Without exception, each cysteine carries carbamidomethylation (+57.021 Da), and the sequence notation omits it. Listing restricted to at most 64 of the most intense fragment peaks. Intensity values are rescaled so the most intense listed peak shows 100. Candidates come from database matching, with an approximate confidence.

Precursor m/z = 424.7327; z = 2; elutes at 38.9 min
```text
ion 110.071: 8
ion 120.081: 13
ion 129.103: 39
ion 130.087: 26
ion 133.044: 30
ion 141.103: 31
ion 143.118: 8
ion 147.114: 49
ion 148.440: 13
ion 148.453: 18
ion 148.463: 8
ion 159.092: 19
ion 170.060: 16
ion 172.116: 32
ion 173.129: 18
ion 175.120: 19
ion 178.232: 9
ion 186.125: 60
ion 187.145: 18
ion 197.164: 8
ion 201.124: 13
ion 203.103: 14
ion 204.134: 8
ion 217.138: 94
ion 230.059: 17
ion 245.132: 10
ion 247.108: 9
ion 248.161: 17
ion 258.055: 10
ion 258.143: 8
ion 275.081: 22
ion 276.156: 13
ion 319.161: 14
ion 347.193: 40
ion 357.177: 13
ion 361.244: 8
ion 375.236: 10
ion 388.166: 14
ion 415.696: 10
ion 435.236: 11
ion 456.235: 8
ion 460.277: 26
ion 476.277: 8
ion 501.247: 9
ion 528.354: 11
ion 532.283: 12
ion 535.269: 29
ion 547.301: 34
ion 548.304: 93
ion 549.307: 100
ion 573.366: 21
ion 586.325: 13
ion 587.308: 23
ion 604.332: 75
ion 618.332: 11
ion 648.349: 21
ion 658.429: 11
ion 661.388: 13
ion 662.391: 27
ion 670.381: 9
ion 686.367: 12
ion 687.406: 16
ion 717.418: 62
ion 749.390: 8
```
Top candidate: MLQDLTK (very high, 99%)
Modifications: none; Monoisotopic mass: 847.4473 Da; Precursor mass error: +4.1 ppm; Share of listed intensity explained: 30%; Backbone bonds with an ion: 6 of 6; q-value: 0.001; Source protein: Glutamine-dependent NAD(+) synthetase (Nadsyn1, Q711T7); Observed mass: 847.451 Da; Residues the ladder does not order: none
Annotated peaks: 129.103 is y(1)-H2O; 130.087 is y(1)-NH3; 147.114 is y(1); 217.138 is a(2); 245.132 is b(2); 248.161 is y(2); 357.177 is internal LQD; 361.244 is y(3); 476.277 is y(4); 586.325 is y(5)-H2O; 587.308 is y(5)-NH3; 604.332 is y(5); 717.418 is y(6)

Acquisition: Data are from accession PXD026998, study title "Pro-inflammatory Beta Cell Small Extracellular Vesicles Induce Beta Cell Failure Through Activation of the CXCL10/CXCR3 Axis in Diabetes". Sample: Mus musculus. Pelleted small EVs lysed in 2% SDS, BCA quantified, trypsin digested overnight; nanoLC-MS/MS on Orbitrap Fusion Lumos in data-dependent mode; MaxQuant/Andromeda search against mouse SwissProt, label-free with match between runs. The digest was prepared with trypsin. How were the spectra acquired? On Orbitrap Fusion Lumos, using HCD.